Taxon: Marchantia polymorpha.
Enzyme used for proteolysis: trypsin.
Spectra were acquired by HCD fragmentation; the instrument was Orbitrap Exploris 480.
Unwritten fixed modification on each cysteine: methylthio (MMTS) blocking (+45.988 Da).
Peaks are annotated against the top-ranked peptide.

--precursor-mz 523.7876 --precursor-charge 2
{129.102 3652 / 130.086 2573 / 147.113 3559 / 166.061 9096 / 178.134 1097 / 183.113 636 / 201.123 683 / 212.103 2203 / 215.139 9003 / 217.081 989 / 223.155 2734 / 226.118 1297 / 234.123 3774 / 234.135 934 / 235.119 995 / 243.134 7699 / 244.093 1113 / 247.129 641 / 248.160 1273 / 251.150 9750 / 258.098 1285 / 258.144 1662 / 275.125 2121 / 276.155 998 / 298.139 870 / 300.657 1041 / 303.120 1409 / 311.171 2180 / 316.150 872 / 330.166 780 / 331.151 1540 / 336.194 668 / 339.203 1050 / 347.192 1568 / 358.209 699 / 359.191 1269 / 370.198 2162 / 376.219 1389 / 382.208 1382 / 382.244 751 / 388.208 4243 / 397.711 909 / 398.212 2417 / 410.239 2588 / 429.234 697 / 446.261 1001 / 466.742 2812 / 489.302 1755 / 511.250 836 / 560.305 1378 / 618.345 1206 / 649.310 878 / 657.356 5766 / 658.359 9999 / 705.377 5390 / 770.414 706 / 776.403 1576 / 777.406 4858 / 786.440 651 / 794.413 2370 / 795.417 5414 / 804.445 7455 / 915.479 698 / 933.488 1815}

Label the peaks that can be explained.
| m/z | ion |
|---|---|
| 147.113 | y(1) +K |
| 248.160 | y(2) +T |
| 376.219 | y(3) +Q |
| 489.302 | y(4) +L |
| 618.345 | y(5) +E |
| 705.377 | y(6) +S |
| 804.445 | y(7) +V |
| 933.488 | y(8) +E |
| 243.134 | b(2) +LE |
| 429.234 | b(4) +VS |
| 129.102 | y(1)-18 |
| 130.086 | y(1)-17 |
| 358.209 | y(3)-18 |
| 359.191 | y(3)-17 |
| 786.440 | y(7)-18 |
| 915.479 | y(8)-18 |
| 215.139 | a(2) |
| 298.139 | internal-EVS-18 |
| 316.150 | internal-EVS |
| 330.166 | internal-SEL |

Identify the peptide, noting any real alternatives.
LEVSELQTK (99%)

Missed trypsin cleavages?
No missed sites.

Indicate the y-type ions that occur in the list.
y1, y2, y3, y4, y5, y6, y7 and y8.

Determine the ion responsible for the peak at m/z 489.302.
Ion y(4) is the peak at m/z 489.302: the last 4 residues (LQTK), charge 1+.

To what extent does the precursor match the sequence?
We calculate m/z 523.7900, so the error is -4.7 ppm.